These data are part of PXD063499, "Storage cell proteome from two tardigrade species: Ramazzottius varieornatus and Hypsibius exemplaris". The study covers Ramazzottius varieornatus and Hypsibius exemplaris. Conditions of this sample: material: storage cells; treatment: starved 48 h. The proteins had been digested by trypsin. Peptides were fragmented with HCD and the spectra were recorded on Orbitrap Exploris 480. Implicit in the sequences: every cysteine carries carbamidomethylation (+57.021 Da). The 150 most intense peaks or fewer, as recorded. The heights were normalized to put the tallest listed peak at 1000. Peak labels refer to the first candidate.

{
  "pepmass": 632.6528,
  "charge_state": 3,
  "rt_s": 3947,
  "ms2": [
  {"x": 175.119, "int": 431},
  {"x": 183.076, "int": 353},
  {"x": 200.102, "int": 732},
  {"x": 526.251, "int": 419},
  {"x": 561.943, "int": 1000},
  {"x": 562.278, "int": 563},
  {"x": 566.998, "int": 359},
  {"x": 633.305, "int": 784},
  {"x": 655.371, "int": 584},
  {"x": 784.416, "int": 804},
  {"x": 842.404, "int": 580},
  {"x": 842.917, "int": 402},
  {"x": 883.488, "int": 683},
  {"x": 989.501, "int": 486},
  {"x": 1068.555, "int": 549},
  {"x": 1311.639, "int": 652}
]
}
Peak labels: 784.416 (y6) | 200.102 (b2) | 883.488 (y7) | 1311.639 (y11) | 655.371 (y5) | 1068.555 (y9) | 175.119 (y1) | 183.076 (b2-NH3)
ID: AQGGASLNEGQVELMVHR (confidence 0.90)
Mods: none
Calculated monoisotopic mass: 1894.9319 Da
Precursor error: +2.4 ppm
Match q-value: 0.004
Protein: Alpha-mannosidase (RvY_13849, A0A1D1VT93)